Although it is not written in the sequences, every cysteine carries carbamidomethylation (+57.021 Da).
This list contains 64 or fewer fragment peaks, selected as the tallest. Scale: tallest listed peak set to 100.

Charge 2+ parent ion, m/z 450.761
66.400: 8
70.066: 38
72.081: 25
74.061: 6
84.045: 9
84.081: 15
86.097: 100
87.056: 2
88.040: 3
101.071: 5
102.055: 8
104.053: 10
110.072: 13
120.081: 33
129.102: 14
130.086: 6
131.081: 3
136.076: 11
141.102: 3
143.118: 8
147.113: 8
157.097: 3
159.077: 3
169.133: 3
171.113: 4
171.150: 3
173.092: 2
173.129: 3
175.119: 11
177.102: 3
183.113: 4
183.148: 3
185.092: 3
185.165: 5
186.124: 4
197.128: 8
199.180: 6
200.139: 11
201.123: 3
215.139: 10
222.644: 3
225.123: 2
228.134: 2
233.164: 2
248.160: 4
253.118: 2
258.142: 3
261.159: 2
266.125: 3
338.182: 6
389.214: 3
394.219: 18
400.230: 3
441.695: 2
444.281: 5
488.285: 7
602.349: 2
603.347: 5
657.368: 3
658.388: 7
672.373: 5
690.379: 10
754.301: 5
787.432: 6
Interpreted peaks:
ion	m/z
y(1)	175.119
y(5)	603.347
y(6)	690.379
y(7)	787.432
y(7) 2+	394.219
y(6)-H2O	672.373
a(2)	183.148
internal PS-CO	157.097
internal PS	185.092
P immonium	70.066
V immonium	72.081
E-H2O immonium	84.045
L/I immonium	86.097
E immonium	102.055
Best match: IPSSEVIR
Confidence in the match: 75%
Other possibilities: ELGLVNQK, 5%
Observed mass: 899.507 Da

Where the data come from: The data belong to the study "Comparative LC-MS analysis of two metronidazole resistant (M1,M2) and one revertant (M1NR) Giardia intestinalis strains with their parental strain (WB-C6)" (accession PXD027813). The material is from Giardia lamblia ATCC 50803. Sample conditions: material: trophozoite cells; medium: TYI-S-33; strain: WB-C6; genotype: parental, metronidazole sensitive. The proteins had been digested by trypsin. Spectra were recorded on Q Exactive Plus using HCD fragmentation.